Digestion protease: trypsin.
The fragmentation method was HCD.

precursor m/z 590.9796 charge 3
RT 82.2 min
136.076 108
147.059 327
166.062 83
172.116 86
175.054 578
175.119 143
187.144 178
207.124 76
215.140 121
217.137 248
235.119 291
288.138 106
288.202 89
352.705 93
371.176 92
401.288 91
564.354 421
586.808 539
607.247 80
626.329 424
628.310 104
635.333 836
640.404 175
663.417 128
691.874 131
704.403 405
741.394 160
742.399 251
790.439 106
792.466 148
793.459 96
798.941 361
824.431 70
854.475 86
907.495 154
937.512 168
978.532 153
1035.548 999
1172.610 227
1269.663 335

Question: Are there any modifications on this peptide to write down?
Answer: Yes: carbamylation on the N-terminus.

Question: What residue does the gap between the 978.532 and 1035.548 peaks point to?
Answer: Delta = 57.016; match: glycine (G) (residue mass 57.021).

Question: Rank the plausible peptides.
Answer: (carb)-MLTLPHGADEVYILR
Confidence in the match: 99%

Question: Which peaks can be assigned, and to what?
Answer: 136.076 = Y immonium | 147.059 = a_1 | 175.054 = b_1 | 175.119 = y_1 | 187.144 = internal LT-CO | 207.124 = internal PH-CO | 215.140 = internal LT | 235.119 = internal PH | 288.138 = b_2 | 288.202 = y_2 | 371.176 = b_3-H2O | 401.288 = y_3 | 564.354 = y_4 | 586.808 = y_10^2 | 607.247 = internal PHGADE | 626.329 = y_11-H2O^2 | 635.333 = y_11^2 | 663.417 = y_5 | 691.874 = y_12^2 | 742.399 = y_13^2 | 792.466 = y_6 | 798.941 = y_14^2 | 907.495 = y_7 | 978.532 = y_8 | 1035.548 = y_9 | 1172.610 = y_10 | 1269.663 = y_11

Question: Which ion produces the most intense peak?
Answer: You are looking at y_9 at m/z 1035.548, which corresponds to the last 9 residues (GADEVYILR), charge 1+.

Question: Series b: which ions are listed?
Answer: b1 and b2.

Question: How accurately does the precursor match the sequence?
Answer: m/z (calc) = 590.9784; error = +2.0 ppm.